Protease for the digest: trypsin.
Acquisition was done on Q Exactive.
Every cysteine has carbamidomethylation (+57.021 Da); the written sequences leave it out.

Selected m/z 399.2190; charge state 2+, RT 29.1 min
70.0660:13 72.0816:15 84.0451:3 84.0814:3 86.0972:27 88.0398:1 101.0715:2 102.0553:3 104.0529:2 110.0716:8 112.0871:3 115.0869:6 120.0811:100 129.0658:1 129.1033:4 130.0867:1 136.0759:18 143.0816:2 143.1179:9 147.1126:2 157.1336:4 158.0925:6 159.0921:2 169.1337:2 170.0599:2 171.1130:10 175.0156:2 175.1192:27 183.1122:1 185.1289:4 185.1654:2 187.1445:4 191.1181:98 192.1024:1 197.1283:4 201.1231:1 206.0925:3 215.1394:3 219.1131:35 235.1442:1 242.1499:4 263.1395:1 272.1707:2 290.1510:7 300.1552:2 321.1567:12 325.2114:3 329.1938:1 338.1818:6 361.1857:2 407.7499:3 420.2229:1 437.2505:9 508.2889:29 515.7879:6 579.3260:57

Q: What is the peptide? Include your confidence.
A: {"AFAAVYR": "99%"}

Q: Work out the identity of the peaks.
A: imm(F) at 120.08; a_2 at 191.12; y_5 at 579.33; b_2 at 219.11; y_4 at 508.29; y_1 at 175.12; imm(Y) at 136.08; imm(V) at 72.08; y_2-NH3 at 321.16; internal AV at 171.11; y_3 at 437.25; internal AV-CO at 143.12; b_3 at 290.15; internal AA-CO at 115.09; y_2 at 338.18; y_1-NH3 at 158.09; internal AAV at 242.15; imm(R-NH3) at 112.09; internal AA at 143.08; b_4 at 361.19; y_3-NH3 at 420.22; internal VY at 263.14; internal VY-CO at 235.14